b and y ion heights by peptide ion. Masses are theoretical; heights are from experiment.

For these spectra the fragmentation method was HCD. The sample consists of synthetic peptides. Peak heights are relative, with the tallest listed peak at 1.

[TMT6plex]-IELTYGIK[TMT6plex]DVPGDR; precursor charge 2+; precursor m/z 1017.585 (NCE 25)
BEGIN PEAKS
175.119	0.52 <y1+>
343.254	0.08 <b1+>
444.220	0.27 <y4+>
472.297	0.11 <b2+>
543.289	1.00 <y5+>
585.381	0.08 <b3+>
658.315	0.06 <y6+>
686.429	0.06 <b4+>
781.941	0.10 <y12++>
849.492	0.05 <b5+>
906.513	0.02 <b6+>
930.530	0.17 <b13++>
1185.679	0.06 <y9+>
1348.742	0.05 <y10+>
1376.855	0.03 <b8+>
1491.882	0.27 <b9+>
1590.951	0.05 <b10+>
1860.052	0.03 <b13+>
END PEAKS

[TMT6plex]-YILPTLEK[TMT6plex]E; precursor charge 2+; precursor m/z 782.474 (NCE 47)
BEGIN PEAKS
393.234	1.00 <b1+>
505.318	0.21 <y2+>
506.318	0.47 <b2+>
619.402	0.13 <b3+>
634.361	0.05 <y3+>
747.445	0.03 <y4+>
817.502	0.02 <b5+>
848.493	0.02 <y5+>
945.545	0.04 <y6+>
1058.630	0.01 <y7+>
1059.629	0.01 <b7+>
END PEAKS

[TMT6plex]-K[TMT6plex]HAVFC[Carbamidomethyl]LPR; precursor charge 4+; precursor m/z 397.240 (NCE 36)
BEGIN PEAKS
136.589	0.01 <y2++>
175.119	0.25 <y1+>
242.167	0.11 <b2+++>
265.846	0.03 <b3+++>
272.172	0.34 <y2+>
294.218	0.19 <b1++>
298.869	0.01 <b4+++>
362.747	1.00 <b2++>
385.256	0.17 <y3+>
398.266	0.97 <b3++>
447.800	0.36 <b4++>
521.334	0.10 <b5++>
545.286	0.32 <y4+>
587.428	0.05 <b1+>
601.349	0.03 <b6++>
692.355	0.26 <y5+>
791.423	0.01 <y6+>
END PEAKS

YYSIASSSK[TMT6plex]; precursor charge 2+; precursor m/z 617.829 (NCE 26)
BEGIN PEAKS
327.134	0.32 <b2+>
376.276	0.38 <y1+>
414.166	0.15 <b3+>
463.308	0.28 <y2+>
550.340	0.27 <y3+>
637.372	0.90 <y4+>
708.409	1.00 <y5+>
821.493	0.13 <y6+>
908.525	0.45 <y7+>
END PEAKS

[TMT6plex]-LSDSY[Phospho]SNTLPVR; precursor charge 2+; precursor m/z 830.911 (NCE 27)
BEGIN PEAKS
175.119	0.44 <y1+>
274.187	0.03 <y2+>
343.254	0.59 <b1+>
371.240	1.00 <y3+>
430.286	0.18 <b2+>
484.324	0.24 <y4+>
545.313	0.85 <b3+>
585.372	0.08 <y5+>
632.345	0.05 <b4+>
699.415	0.03 <y6+>
786.447	0.03 <y7+>
962.407	0.03 <b6+>
1029.476	0.03 <y8+>
1076.450	0.07 <b7+>
1116.509	0.41 <y9+>
1177.498	0.06 <b8+>
1231.535	0.06 <y10+>
1290.582	0.25 <b9+>
1318.568	0.22 <y11+>
1486.703	0.13 <b11+>
END PEAKS

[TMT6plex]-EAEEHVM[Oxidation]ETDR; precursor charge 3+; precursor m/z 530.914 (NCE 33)
BEGIN PEAKS
175.119	0.21 <y1+>
383.674	0.06 <y6++>
391.194	0.06 <y3+>
413.201	1.00 <b5++>
430.250	0.03 <b2+>
452.203	0.12 <y7++>
462.735	0.21 <b6++>
516.724	0.15 <y8++>
520.236	0.12 <y4+>
536.253	0.09 <b7++>
559.292	0.27 <b3+>
600.774	0.03 <b8++>
667.272	0.24 <y5+>
688.335	0.42 <b4+>
708.811	0.12 <b10++>
766.340	0.12 <y6+>
825.394	0.09 <b5+>
END PEAKS